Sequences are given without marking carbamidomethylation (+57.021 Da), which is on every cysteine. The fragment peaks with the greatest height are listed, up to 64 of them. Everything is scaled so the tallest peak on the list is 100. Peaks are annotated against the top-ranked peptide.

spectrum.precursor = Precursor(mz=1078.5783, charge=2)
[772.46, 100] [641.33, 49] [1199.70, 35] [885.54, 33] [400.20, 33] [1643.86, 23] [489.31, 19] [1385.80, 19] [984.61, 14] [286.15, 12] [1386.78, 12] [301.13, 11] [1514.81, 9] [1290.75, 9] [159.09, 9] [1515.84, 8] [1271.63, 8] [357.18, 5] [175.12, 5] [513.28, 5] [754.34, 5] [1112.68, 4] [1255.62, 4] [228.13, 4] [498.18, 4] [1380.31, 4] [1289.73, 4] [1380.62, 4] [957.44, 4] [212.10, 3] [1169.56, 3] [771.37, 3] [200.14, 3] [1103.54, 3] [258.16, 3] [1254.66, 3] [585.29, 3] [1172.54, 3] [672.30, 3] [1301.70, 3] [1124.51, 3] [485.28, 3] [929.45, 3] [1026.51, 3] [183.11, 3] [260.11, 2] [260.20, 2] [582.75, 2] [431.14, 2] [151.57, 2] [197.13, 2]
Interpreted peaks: 159.09 -> immonium W; 200.14 -> internal-NI-CO; 228.13 -> internal-NI; 258.16 -> a2; 260.20 -> y2; 286.15 -> b2; 301.13 -> internal-WN; 357.18 -> internal-NIE; 400.20 -> b3; 485.28 -> a4; 489.31 -> y5; 513.28 -> b4; 754.34 -> b6-NH3; 771.37 -> b6; 772.46 -> y8; 885.54 -> y9; 929.45 -> a7; 957.44 -> b7; 984.61 -> y10; 1112.68 -> y11; 1172.54 -> b9; 1199.70 -> y12; 1271.63 -> b10; 1385.80 -> y13; 1514.81 -> y14; 1643.86 -> y15
Candidate peptides:
#1 VWNIEEWSQVLPSVGATLK (strong, 90%)
Mods: none
Chemical formula: C100H154N24O29
Error: +5.0 ppm
Intensity explained: 72%
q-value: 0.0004
Protein: COMM domain-containing protein (NEMVEDRAFT_v1g182498, A7RVQ2)
Neutral mass: 2155.142 Da
Residues the ladder does not order: V1-W2, P12-V14, G15-T17, L18-K19

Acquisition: The sample comes from Nematostella vectensis. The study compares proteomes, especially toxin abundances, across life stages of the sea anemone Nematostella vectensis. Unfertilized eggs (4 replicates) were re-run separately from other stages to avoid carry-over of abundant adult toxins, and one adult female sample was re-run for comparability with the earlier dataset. The enzyme used for digestion was trypsin. The instrument in this experiment was Q Exactive. The software merged each recognised isotope cluster into one peak at charge 1.